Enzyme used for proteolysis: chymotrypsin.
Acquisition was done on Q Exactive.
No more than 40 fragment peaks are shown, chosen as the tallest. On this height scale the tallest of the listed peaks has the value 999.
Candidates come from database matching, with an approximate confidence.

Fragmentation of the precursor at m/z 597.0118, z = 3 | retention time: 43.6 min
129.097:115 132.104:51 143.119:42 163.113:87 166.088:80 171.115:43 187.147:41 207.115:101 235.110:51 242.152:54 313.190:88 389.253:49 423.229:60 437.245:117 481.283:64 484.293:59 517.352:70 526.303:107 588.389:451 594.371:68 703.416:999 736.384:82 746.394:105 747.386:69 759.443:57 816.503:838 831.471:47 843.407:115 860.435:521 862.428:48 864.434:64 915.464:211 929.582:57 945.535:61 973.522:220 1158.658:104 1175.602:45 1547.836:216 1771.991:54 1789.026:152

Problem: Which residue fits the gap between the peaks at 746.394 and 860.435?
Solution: gap=114.041; residue=asparagine (N); residue mass=114.043

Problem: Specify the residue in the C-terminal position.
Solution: L/I, that is, leucine or isoleucine.

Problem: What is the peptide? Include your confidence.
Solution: KIGNAFDNIIDAKRTL (confident, 99%)

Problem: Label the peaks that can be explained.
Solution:
  703.416 y6
  816.503 y7
  860.435 b8
  588.389 y5
  973.522 b9
  1547.836 y14
  1789.026 prec
  843.407 b8-NH3
  746.394 b7
  1158.658 y10
  517.352 y4
  484.293 b5
  929.582 y8
  132.104 y1
  389.253 y3
  171.115 int. IG
  143.119 int. IG-CO

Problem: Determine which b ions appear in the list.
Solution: b5, b7, b8 and b9.